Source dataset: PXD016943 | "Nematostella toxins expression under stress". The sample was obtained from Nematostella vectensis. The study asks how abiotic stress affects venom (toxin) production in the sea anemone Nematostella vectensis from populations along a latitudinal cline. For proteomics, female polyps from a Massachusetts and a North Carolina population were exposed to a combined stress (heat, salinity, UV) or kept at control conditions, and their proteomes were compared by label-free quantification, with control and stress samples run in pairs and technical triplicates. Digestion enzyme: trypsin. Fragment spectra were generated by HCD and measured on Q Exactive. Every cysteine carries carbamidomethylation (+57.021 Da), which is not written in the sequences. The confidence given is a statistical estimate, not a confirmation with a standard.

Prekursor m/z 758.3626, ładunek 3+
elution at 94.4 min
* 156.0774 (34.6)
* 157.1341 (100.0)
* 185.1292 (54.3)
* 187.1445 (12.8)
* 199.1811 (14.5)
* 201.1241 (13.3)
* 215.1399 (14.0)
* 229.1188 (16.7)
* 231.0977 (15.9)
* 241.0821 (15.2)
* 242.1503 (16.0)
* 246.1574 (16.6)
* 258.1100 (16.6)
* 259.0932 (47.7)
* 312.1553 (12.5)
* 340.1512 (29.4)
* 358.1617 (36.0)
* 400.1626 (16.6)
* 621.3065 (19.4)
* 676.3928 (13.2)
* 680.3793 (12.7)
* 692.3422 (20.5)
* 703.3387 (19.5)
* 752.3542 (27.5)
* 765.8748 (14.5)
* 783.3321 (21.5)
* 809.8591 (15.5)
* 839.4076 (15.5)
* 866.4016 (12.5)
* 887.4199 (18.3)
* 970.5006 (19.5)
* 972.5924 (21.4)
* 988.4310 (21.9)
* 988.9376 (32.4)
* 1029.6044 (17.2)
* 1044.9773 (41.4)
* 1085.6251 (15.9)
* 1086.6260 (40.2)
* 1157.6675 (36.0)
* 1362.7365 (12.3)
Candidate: AILDEICDKDGGFFAGECKK
Match probability: 90%
Mods: only the fixed ones
Molecular formula: C98H153N25O33S2
Precursor error: +6.8 ppm
Source protein: Prosaposin (NEMVEDRAFT_v1g244035, A7SAT7)
Residues: 85-104
Measured neutral mass: 2272.066 Da
Residues the ladder does not order: A1-I2, D4-E5, C7-F13, G16-K20
Ion assignments: a2 = 157.1341, b2 = 185.1292, y18++ = 1044.9773, int LDE = 358.1617, y17++ isotope = 988.9376, int LDE-H2O = 340.1512, precursor-H2O+++ = 752.3542, y17++ = 988.4310, y6 = 692.3422, y5 = 621.3065, int AGE = 258.1100, y14++ = 809.8591, y7 = 839.4076, y15++ = 866.4016